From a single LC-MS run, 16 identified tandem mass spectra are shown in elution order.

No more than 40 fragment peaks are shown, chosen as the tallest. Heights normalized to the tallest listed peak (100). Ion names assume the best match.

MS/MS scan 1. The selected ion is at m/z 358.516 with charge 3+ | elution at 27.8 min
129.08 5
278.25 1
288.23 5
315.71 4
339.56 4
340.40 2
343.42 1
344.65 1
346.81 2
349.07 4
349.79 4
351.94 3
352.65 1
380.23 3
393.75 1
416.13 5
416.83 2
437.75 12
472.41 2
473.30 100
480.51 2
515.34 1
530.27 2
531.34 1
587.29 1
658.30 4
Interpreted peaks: 288.23: y2, 380.23: y6²⁺, 437.75: y7²⁺, 473.30: y8²⁺, 129.08: b2
Ranked matches:
  GAADAERDIR (confidence 0.99)

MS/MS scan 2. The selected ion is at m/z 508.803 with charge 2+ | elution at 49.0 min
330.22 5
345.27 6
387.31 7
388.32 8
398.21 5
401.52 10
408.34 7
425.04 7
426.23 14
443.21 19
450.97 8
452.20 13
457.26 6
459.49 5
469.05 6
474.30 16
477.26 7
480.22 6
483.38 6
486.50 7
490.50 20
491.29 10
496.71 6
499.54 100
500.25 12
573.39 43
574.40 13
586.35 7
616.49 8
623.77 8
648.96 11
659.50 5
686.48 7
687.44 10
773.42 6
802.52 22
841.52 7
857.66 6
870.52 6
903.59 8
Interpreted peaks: 388.32: y3, 616.49: y5, 687.44: y6, 802.52: y7, 903.59: y8, 452.20: y8²⁺, 330.22: b3, 870.52: b8, 499.54: precursor-H2O²⁺
Ranked matches:
  ITDAIDKLK (confidence 0.98)

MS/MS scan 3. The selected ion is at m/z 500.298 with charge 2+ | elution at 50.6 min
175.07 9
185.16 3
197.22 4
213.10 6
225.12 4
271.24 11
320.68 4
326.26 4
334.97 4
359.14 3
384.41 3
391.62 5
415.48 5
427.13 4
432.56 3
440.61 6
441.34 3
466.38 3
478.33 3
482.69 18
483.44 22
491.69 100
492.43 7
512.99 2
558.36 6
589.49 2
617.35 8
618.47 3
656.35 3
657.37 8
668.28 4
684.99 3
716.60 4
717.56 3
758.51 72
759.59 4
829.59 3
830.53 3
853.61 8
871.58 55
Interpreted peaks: 558.36: y4, 657.37: y5, 758.51: y6, 871.58: y7, 589.49: b5, 853.61: b7, 326.26: b3-NH3, 491.69: precursor-H2O²⁺, 759.59: y6 isotope
Ranked matches:
  KITVFTYK (confidence 0.99)

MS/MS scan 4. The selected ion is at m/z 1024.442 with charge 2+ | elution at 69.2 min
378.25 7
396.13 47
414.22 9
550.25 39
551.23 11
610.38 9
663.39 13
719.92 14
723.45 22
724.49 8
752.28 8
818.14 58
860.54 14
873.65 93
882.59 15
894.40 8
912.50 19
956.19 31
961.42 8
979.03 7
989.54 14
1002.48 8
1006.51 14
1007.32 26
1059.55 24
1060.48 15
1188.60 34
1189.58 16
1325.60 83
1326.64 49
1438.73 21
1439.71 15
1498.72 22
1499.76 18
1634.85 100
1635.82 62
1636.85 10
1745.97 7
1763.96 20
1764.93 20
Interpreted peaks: 550.25: y4, 752.28: y6, 912.50: y7, 1059.55: y8, 1188.60: y9, 1325.60: y10, 663.39: y10²⁺, 1438.73: y11, 719.92: y11²⁺, 1634.85: y13, 818.14: y13²⁺, 1763.96: y14, 882.59: y14²⁺, 956.19: y15²⁺, 414.22: b3, 610.38: b5, 723.45: b6, 860.54: b7, 989.54: b8, 1498.72: b12, 894.40: y7-H2O, 1745.97: y14-H2O, 873.65: y14-H2O²⁺, 551.23: y4 isotope, 724.49: b6 isotope, 1060.48: y8 isotope, 1189.58: y9 isotope, 1326.64: y10 isotope, 1439.71: y11 isotope, 1499.76: b12 isotope, 1635.82: y13 isotope, 1764.93: y14 isotope
Ranked matches:
  HFEPVIHEFC[+57.0215]SDC[+57.0215]QSR (confidence 0.99)

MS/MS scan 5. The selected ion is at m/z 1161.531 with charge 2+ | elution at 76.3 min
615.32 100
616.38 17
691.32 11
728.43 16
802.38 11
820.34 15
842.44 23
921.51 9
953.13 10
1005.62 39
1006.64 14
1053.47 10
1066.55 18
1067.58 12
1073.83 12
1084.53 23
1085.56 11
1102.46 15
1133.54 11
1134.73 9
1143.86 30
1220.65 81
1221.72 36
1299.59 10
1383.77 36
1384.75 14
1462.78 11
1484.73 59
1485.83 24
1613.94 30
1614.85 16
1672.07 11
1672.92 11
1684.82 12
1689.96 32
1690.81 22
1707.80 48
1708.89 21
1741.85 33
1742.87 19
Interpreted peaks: 615.32: y6, 728.43: y7, 842.44: y8, 1005.62: y9, 1133.54: y10, 1220.65: y11, 1383.77: y12, 1484.73: y13, 1613.94: y14, 1684.82: y15, 1741.85: y16, 953.13: y17²⁺, 1102.46: b11, 1707.80: b16, 691.32: b8-H2O, 820.34: b9-H2O, 921.51: b10-H2O, 1084.53: b11-H2O, 1299.59: b13-H2O, 616.38: y6 isotope, 1006.64: y9 isotope, 1085.56: b11-H2O isotope, 1134.73: y10 isotope, 1221.72: y11 isotope, 1384.75: y12 isotope, 1485.83: y13 isotope, 1614.85: y14 isotope, 1708.89: b16 isotope, 1742.87: y16 isotope
Ranked matches:
  TGTGTYGAETYSQYNLPDNAAK (confidence 0.99)

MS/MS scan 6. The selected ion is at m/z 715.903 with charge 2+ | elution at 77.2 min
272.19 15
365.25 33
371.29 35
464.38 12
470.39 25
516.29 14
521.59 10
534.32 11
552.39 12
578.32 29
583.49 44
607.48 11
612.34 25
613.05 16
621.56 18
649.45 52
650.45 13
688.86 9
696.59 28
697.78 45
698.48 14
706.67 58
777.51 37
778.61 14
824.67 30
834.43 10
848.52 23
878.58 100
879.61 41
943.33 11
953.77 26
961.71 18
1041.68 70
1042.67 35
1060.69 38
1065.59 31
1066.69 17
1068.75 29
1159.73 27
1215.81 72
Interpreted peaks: 272.19: y2, 371.29: y3, 470.39: y4, 583.49: y5, 696.59: y6, 824.67: y7, 953.77: y8, 1068.75: y9, 1215.81: y10, 607.48: b5, 848.52: b7, 961.71: b8, 1060.69: b9, 1159.73: b10, 706.67: precursor-H2O²⁺
Ranked matches:
  SKFDEQIIVVPR (confidence 0.99)

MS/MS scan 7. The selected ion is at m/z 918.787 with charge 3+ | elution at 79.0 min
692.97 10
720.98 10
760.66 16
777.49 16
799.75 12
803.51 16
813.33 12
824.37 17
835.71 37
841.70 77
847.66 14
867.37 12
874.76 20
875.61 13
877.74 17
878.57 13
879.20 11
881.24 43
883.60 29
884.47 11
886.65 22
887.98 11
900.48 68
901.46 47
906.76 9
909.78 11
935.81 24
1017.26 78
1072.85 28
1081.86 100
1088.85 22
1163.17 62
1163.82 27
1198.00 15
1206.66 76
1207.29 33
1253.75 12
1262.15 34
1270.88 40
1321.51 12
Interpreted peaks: 1088.85: y9, 935.81: y16²⁺, 1017.26: y17²⁺, 1081.86: y18²⁺, 1163.17: y19²⁺, 1206.66: y20²⁺, 1270.88: y21²⁺, 847.66: y21³⁺, 1321.51: y22²⁺, 881.24: y22³⁺, 867.37: b7-H2O, 777.49: b13²⁺ or y13²⁺
Ranked matches:
  ITQSYEYNSDNTHILTVEEIKEK (confidence 0.99)

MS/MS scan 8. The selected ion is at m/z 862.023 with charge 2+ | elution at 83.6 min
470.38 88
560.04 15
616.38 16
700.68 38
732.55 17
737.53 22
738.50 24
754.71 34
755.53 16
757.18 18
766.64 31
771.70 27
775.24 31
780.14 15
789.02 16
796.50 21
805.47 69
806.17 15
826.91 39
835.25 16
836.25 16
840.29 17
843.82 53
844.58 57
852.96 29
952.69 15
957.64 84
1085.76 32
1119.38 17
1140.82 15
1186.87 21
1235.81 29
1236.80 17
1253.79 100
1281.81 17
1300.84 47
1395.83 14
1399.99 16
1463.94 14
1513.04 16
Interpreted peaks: 470.38: y4, 771.70: y7, 957.64: y9, 1085.76: y10, 1186.87: y11, 1300.84: y12, 1399.99: y13, 700.68: y13²⁺, 1513.04: y14, 757.18: y14²⁺, 805.47: y15²⁺, 766.64: b7, 952.69: b9, 1140.82: b11, 1253.79: b12, 1463.94: b14, 732.55: b14²⁺, 789.02: b15²⁺, 1235.81: b12-H2O, 738.50: a7, 852.96: precursor-H2O²⁺
Ranked matches:
  IPIVNTKGESTIPLIK (confidence 0.99)

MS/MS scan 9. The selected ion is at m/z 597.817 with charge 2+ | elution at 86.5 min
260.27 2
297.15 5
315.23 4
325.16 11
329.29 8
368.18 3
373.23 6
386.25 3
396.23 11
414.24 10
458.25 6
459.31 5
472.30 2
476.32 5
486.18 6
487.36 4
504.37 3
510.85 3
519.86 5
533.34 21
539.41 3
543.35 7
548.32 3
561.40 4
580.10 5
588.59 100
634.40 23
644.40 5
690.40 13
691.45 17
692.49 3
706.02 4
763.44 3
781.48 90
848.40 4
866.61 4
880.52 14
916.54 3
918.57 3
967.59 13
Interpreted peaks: 329.29: y3, 476.32: y4, 533.34: y5, 634.40: y6, 781.48: y7, 880.52: y8, 967.59: y9, 519.86: y10²⁺, 548.32: y11²⁺, 315.23: b4, 414.24: b5, 561.40: b6, 866.61: b9, 458.25: y4-H2O, 763.44: y7-H2O, 297.15: b4-H2O, 396.23: b5-H2O, 543.35: b6-H2O, 644.40: b7-H2O, 848.40: b9-H2O, 386.25: a5, 691.45: a8, 588.59: precursor-H2O²⁺
Ranked matches:
  VGASVFTGFGPR (confidence 0.99)

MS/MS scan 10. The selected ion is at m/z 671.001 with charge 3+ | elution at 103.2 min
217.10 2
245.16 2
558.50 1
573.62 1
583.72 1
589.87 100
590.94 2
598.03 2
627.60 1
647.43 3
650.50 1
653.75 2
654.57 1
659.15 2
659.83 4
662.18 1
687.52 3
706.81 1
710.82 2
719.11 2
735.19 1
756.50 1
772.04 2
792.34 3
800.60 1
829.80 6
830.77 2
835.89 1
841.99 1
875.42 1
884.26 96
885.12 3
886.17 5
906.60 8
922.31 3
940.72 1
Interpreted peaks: 792.34: y13²⁺, 884.26: y15²⁺, 589.87: y15³⁺, 245.16: b2, 217.10: a2
Ranked matches:
  MIPSYGESLIEDEKLMR (confidence 0.90)

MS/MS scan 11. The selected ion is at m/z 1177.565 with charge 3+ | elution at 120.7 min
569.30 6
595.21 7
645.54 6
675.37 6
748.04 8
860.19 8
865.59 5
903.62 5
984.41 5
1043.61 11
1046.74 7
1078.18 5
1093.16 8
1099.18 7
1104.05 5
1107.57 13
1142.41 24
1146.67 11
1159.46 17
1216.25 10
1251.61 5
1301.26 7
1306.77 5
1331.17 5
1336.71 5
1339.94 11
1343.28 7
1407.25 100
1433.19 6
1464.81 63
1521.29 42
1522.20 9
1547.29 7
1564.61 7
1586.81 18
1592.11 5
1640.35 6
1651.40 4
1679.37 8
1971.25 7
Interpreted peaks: 1043.61: y20²⁺, 1093.16: y21²⁺, 1142.41: y22²⁺, 1216.25: y23²⁺, 1251.61: y24²⁺, 1301.26: y25²⁺, 1407.25: y27²⁺, 1464.81: y28²⁺, 1521.29: y29²⁺, 1586.81: y30²⁺, 1651.40: y31²⁺
Ranked matches:
  ASAEMIDPDVAFVVDC[+57.0215]SPANDVKGNQPLSGELGK (confidence 0.90)

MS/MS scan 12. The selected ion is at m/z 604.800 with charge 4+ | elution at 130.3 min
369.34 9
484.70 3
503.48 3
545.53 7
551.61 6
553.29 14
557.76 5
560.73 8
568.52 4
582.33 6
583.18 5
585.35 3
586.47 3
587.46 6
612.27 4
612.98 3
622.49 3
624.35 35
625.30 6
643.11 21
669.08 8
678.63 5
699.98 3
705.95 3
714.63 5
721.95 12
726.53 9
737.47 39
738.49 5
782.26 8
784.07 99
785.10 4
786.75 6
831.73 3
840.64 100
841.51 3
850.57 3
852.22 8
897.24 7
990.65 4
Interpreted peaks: 553.29: y4, 624.35: y5, 737.47: y6, 369.34: y6²⁺, 850.57: y7, 669.08: b11²⁺, 726.53: b12²⁺, 784.07: b13²⁺, 840.64: b14²⁺, 560.73: b14³⁺, 625.30: y5 isotope, 738.49: y6 isotope
Ranked matches:
  GYRREEVDAFLDDIIADYQK (confidence 0.99)

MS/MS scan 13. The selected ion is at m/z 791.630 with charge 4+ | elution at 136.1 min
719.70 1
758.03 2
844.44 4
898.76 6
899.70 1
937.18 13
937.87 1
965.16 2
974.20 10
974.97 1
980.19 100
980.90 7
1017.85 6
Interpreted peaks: 844.44: y22³⁺, 898.76: y23³⁺, 980.19: y25³⁺, 1017.85: y26³⁺, 974.20: y25-H2O³⁺ or y25-NH3³⁺
Ranked matches:
  LIEDYMQDVKGDENFIADGLSFEQMKK (confidence 0.90)

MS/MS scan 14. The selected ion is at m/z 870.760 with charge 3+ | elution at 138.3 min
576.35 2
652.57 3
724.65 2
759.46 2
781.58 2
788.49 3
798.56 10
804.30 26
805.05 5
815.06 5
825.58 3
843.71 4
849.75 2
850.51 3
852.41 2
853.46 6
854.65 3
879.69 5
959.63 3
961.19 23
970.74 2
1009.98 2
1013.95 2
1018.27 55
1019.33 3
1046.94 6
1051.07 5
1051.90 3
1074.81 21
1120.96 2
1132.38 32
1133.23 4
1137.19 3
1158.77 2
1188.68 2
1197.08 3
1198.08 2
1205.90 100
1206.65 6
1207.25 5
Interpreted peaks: 652.57: y6, 815.06: y14²⁺, 879.69: y15²⁺, 961.19: y16²⁺, 1018.27: y17²⁺, 1074.81: y18²⁺, 1132.38: y19²⁺, 1205.90: y20²⁺, 804.30: y20³⁺, 576.35: b5, 853.46: b7, 854.65: b7 isotope
Ranked matches:
  SIFDINYEDLEIVDYESHPAIK (confidence 0.90)

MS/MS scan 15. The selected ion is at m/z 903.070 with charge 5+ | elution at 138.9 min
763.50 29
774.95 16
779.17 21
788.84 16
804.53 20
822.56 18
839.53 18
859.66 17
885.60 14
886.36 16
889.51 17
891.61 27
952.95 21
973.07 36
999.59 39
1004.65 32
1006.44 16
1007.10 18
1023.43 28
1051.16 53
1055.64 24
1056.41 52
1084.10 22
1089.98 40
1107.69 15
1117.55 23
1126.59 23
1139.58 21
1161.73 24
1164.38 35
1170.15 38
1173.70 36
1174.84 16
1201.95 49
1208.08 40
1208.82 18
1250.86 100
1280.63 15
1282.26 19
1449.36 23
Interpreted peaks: 763.50: y7, 891.61: y8, 1004.65: y9, 1173.70: b10, 999.59: b26³⁺, 1089.98: b29³⁺, 1170.15: b31³⁺, 1208.08: b32³⁺, 1174.84: b10 isotope
Ranked matches:
  ISVPIHYDTFPLIEQDPQQFKDAVNVGDVQILKPGESVQF (confidence 0.90)

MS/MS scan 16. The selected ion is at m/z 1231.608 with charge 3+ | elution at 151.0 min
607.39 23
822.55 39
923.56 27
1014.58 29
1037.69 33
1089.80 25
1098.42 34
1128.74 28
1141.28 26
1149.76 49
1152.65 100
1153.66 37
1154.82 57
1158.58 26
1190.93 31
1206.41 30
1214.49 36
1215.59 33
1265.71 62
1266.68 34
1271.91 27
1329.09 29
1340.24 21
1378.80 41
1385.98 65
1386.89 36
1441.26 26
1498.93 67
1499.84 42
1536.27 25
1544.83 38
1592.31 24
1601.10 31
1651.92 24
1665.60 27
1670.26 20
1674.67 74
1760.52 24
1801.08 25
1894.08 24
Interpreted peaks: 607.39: y5, 822.55: y7, 923.56: y8, 1037.69: y9, 1152.65: y10, 1265.71: y11, 1378.80: y12, 1894.08: y17, 1098.42: y20²⁺, 1154.82: y21²⁺, 1340.24: y24²⁺, 1014.58: b10, 1128.74: b11, 1498.93: b14, 1214.49: b23²⁺, 1329.09: b25²⁺, 1385.98: b26²⁺, 1651.92: b16-NH3, 1153.66: y10 isotope, 1266.68: y11 isotope, 1499.84: b14 isotope
Ranked matches:
  RGITEADASINWALGLMNEGSQIIDNTTNLFGDR (confidence 0.90)

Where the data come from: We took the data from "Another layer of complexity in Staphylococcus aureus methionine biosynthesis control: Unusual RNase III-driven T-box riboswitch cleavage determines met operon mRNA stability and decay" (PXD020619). The sample originates from Staphylococcus aureus subsp. aureus str. Newman. The protease here was trypsin. Precursors were fragmented using CID. Fragment tolerance: 0.5 m/z.